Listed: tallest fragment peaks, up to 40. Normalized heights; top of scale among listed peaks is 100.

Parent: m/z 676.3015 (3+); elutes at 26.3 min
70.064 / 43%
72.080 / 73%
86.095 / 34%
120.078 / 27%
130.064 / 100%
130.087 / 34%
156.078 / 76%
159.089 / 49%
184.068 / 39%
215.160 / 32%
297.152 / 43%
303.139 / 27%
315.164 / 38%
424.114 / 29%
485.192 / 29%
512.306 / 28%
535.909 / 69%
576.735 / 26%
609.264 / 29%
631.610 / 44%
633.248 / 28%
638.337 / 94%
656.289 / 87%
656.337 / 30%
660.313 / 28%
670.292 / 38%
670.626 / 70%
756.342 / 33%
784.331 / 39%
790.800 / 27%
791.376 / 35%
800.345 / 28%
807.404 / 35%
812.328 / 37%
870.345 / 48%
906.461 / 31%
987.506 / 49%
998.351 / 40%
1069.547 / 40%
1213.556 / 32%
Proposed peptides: unassigned

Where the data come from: Proteins were subjected to digestion with trypsin. Fragmentation used: CID.